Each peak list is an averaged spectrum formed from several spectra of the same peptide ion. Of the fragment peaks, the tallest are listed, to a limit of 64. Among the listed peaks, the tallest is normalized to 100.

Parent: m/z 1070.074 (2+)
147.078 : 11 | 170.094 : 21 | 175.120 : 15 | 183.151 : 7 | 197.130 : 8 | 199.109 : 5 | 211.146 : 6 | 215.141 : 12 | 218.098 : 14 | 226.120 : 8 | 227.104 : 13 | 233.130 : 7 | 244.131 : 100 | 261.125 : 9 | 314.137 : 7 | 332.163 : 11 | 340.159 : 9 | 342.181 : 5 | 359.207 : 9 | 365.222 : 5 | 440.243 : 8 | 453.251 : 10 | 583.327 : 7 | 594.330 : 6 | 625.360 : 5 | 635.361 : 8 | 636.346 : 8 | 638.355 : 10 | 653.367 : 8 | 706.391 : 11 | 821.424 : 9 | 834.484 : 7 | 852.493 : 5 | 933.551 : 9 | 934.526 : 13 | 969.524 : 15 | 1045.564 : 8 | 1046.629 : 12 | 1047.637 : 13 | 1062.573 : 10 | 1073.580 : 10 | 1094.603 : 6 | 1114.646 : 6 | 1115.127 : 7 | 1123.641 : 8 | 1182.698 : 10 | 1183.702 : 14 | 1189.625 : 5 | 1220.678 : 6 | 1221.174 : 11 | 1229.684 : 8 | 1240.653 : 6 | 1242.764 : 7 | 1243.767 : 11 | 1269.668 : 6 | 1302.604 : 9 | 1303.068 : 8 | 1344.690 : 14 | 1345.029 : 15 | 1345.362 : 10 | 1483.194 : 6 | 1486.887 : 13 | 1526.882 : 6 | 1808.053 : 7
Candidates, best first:
1. KAFEDLELVIVQDIFMTK [about even, 60%]
2. AGEQGKGFAVVAGEVRHLASR [less likely, 15%]
Different peptides fit this precursor.
Ions assigned (first sequence):
147.078 : 11 = unknown | 170.094 : 21 = unknown | 175.120 : 15 = unknown | 183.151 : 7 = unknown | 197.130 : 8 = unknown | 199.109 : 5 = unknown | 211.146 : 6 = unknown | 215.141 : 12 = unknown | 218.098 : 14 = unknown | 226.120 : 8 = unknown | 227.104 : 13 = unknown | 233.130 : 7 = unknown | 244.131 : 100 = unknown | 261.125 : 9 = unknown | 314.137 : 7 = unknown | 332.163 : 11 = unknown | 340.159 : 9 = unknown | 342.181 : 5 = unknown | 359.207 : 9 = unknown | 365.222 : 5 = unknown | 440.243 : 8 = unknown | 453.251 : 10 = unknown | 583.327 : 7 = unknown | 594.330 : 6 = unknown | 625.360 : 5 = unknown | 635.361 : 8 = unknown | 636.346 : 8 = unknown | 638.355 : 10 = unknown | 653.367 : 8 = unknown | 706.391 : 11 = unknown | 821.424 : 9 = unknown | 834.484 : 7 = unknown | 852.493 : 5 = unknown | 933.551 : 9 = unknown | 934.526 : 13 = unknown | 969.524 : 15 = unknown | 1045.564 : 8 = b9 | 1046.629 : 12 = unknown | 1047.637 : 13 = unknown | 1062.573 : 10 = unknown | 1073.580 : 10 = unknown | 1094.603 : 6 = y9 | 1114.646 : 6 = unknown | 1115.127 : 7 = unknown | 1123.641 : 8 = unknown | 1182.698 : 10 = unknown | 1183.702 : 14 = unknown | 1189.625 : 5 = unknown | 1220.678 : 6 = unknown | 1221.174 : 11 = unknown | 1229.684 : 8 = unknown | 1240.653 : 6 = b11-NH3 | 1242.764 : 7 = unknown | 1243.767 : 11 = unknown | 1269.668 : 6 = unknown | 1302.604 : 9 = unknown | 1303.068 : 8 = unknown | 1344.690 : 14 = unknown | 1345.029 : 15 = unknown | 1345.362 : 10 = unknown | 1483.194 : 6 = unknown | 1486.887 : 13 = unknown | 1526.882 : 6 = unknown | 1808.053 : 7 = unknown

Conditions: The origin of the sample is Escherichia coli. Which fragmentation method? HCD.